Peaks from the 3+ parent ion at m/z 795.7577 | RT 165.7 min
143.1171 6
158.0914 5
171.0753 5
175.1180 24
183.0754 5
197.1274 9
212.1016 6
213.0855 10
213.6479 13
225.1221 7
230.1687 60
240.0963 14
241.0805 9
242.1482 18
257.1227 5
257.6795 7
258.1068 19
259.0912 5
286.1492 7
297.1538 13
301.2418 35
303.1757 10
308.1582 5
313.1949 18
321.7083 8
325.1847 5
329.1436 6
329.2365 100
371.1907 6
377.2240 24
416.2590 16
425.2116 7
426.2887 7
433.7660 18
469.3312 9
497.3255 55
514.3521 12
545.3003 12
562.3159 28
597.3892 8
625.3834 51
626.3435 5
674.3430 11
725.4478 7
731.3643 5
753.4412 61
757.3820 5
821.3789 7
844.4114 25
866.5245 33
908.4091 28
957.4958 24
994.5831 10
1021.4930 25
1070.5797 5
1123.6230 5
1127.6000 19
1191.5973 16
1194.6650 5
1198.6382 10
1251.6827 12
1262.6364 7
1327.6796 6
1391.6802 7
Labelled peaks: 158.0914: y1-NH3; 175.1180: y1; 230.1687: tag ion; 240.0963: int(QE-H2O); 241.0805: int(EE-H2O); 242.1482: int(QL); 257.1227: int(QQ); 258.1068: int(QE); 259.0912: int(EE); 286.1492: y2-NH3; 297.1538: int(PAQ); 301.2418: a1; 303.1757: y2; 329.1436: int(QEA); 329.2365: b1; 371.1907: int(LQE); 416.2590: y3; 425.2116: int(PAQQ); 426.2887: b2; 469.3312: a3; 497.3255: b3; 545.3003: y4; 597.3892: a4; 625.3834: b4; 674.3430: y5; 725.4478: a5; 753.4412: b5; 757.3820: y6-CH4SO; 821.3789: y6; 844.4114: y7-CH4SO; 866.5245: b6; 908.4091: y7; 957.4958: y8-CH4SO; 994.5831: b7; 1021.4930: y8; 1070.5797: y9-CH4SO; 1123.6230: b8; 1127.6000: y10-CH4SO; 1191.5973: y10; 1194.6650: b9; 1198.6382: y11-CH4SO; 1251.6827: b10; 1262.6364: y11; 1327.6796: y12-CH4SO; 1391.6802: y12
Sequences that fit:
- [TMT6plex]-VPAQQLQEAGILSM[Oxidation]EELQR (confidence 0.99)
PTMs: a TMT 6/10/11-plex tag on the N-terminus and oxidation on M14
Elemental formula: C99[13C]4H174N27[15N]O34S
Calculated mass: 2384.2573 Da
Cleavages seen: 18 of 18
Measured neutral mass: 2384.251 Da
Residues the ladder does not order: none

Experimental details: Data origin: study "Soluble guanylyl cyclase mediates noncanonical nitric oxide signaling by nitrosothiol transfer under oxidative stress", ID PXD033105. The study covers Mus musculus and Rattus norvegicus. The enzyme used for digestion was trypsin. Run on Q Exactive HF.